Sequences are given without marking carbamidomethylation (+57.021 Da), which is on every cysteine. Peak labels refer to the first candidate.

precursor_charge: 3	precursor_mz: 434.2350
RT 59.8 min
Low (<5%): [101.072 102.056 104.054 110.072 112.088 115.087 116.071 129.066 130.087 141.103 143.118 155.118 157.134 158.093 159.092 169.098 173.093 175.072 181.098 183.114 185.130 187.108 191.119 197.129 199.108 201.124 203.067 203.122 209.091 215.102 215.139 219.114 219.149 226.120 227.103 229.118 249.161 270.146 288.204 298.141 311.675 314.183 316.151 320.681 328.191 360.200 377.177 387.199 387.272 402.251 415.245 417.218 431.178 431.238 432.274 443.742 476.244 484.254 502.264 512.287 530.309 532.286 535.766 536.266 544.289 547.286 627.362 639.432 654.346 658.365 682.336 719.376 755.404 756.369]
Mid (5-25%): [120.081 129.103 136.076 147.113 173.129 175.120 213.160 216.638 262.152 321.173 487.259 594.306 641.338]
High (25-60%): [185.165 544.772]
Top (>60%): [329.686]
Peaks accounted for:
- y(1) +R, 175.12
- y(3) +TR, 432.27
- y(3)++, 216.64
- y(5) +PE, 658.37
- y(5)++, 329.69
- y(6)++ +D, 387.20
- y(7)++ +L, 443.74
- y(8)++ +S, 487.26
- y(9)++ +D, 544.77
- y(10)++ +V, 594.31
- b(2) +LV, 213.16
- b(3) +D, 328.19
- y(1)-NH3, 158.09
- y(3)-NH3, 415.25
- y(4)-NH3, 544.29
- y(5)-NH3, 641.34
- y(5)-H2O++, 320.68
- y(5)-NH3++, 321.17
- y(6)-NH3, 756.37
- y(9)-H2O++, 535.77
- a(2), 185.17
- SL-CO internal, 173.13
- DS-CO internal, 175.07
- SL-H2O internal, 183.11
- VD-CO internal, 187.11
- PE-CO internal, 199.11
- SL internal, 201.12
- DS internal, 203.07
- PE-H2O internal, 209.09
- VD internal, 215.10
- PE internal, 227.10
- LD internal, 229.12
- DSL-H2O internal, 298.14
- DSL internal, 316.15
- DSLD internal, 431.18
- PETR internal, 484.25
- imm. E, 102.06
- imm. R-NH3, 112.09
Assignment: LVDSLDPETRR
Reliability: 99%
Chemical formula: C54H93N17O20 | Theoretical neutral mass: 1299.6783 Da | From protein: Mitochondrial intermediate peptidase (MIPEP, Q99797) | Species: Homo sapiens | Observed mass: 1299.683 Da | Residues whose order the peaks leave open: P7-E8, T9-R10

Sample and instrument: The analysed material came from Homo sapiens. Sample conditions: material: colorectal tissue, microdissected cells (FFPE); clinical group: adenoma. Protease: trypsin. Which fragmentation method? HCD.